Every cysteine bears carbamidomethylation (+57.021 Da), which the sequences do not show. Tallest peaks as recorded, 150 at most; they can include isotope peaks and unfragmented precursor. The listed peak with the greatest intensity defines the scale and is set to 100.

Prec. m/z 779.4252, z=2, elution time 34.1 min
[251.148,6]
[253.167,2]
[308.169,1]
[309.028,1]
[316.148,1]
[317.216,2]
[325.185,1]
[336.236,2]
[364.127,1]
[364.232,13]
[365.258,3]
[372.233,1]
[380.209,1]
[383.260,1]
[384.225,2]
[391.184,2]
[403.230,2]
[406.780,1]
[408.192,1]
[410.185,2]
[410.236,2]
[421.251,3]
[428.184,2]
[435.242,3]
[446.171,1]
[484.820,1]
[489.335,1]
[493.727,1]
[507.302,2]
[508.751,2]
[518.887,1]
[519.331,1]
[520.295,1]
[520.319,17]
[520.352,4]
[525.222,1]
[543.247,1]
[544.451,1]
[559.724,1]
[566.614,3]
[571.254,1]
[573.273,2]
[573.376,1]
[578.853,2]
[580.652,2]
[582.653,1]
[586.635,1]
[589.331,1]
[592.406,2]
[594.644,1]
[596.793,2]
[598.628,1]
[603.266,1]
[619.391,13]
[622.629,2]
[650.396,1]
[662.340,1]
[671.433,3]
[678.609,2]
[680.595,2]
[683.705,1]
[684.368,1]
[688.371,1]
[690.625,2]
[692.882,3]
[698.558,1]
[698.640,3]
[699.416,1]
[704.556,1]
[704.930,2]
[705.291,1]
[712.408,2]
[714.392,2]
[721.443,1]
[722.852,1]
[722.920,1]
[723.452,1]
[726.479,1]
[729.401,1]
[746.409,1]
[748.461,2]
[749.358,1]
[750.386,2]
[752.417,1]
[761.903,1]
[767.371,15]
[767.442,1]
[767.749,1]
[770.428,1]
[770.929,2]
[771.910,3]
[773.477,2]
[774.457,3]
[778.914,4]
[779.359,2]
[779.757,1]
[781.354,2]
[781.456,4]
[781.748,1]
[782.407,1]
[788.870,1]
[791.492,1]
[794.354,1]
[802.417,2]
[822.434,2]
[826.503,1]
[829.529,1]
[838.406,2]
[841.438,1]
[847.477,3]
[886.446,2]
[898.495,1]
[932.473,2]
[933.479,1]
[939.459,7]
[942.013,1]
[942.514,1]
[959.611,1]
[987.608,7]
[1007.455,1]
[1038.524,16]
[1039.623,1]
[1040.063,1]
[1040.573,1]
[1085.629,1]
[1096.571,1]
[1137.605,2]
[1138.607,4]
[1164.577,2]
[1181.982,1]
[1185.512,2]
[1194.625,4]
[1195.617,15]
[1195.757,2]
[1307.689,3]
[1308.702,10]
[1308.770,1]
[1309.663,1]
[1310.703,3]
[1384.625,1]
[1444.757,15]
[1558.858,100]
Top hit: LHLGVVTAPVYCTK
Chance of being right: 99%
Could also be: none close
Modifications: only the fixed ones
Chemical formula: C71H116N18O19S
Calculated monoisotopic mass: 1556.8385 Da
Cleavages seen: 11 of 13
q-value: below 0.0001
Protein: Ribonuclease D (CCNA_03717, A0A0H3CFR3)
Location: 89-102
Specificity: one end was not made by the enzyme
Order not fixed by the main ion series: P9-V10, T13-K14
Peak annotations: b5 520.32 | y9 1038.52 | y6 767.37 | y13 1444.76 | b3 364.23 | b6 619.39 | y8 939.46 | b10 987.61 | b2 251.15 | y11 1194.63 | y12 1307.69 | b4 421.25 | b12 1310.70 | y7 838.41 | y10 1137.61 | a3 336.24 | b8-H2O 773.48 | internal HLG 308.17 | precursor-H2O^2 770.43 | y3 408.19 | y6-H2O 749.36 | y4 571.25

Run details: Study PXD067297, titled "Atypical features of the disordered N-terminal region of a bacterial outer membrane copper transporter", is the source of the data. The sample derives from Caulobacter vibrioides NA1000. Cleavage enzyme: trypsin. Instrument used: timsTOF Pro.